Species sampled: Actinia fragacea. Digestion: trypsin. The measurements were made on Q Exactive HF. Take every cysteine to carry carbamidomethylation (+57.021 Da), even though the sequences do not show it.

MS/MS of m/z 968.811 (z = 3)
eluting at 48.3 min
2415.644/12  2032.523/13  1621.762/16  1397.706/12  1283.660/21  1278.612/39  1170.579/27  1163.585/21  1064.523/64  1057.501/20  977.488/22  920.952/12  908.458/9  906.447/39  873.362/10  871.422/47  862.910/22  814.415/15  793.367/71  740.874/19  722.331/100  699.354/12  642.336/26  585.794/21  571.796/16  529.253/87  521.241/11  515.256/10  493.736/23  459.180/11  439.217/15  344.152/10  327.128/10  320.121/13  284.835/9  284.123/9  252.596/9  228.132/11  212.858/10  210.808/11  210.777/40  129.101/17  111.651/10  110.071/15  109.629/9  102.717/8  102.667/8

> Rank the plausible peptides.
KGATTFEHNAILNTQDVSAIAPADYEK 90%

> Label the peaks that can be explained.
m/z 722.33: y6
m/z 529.25: b10^2
m/z 793.37: y7
m/z 1064.52: y10
m/z 871.42: b16^2
m/z 1278.61: y12
m/z 906.45: y8
m/z 1170.58: b11
m/z 642.34: b12^2
m/z 493.74: b9^2
m/z 977.49: y9
m/z 862.91: b16-NH3^2
m/z 1163.59: y11
m/z 585.79: b11^2
m/z 1283.66: b12
m/z 1057.50: b10
m/z 740.87: b14-H2O^2
m/z 129.10: y1-H2O
m/z 1621.76: y15
m/z 439.22: y3
m/z 110.07: imm. H
m/z 1397.71: b13
m/z 699.35: b13^2
m/z 920.95: b17^2
m/z 228.13: internal LN
m/z 459.18: internal NTQD
m/z 344.15: internal NTQ
m/z 284.12: internal PAD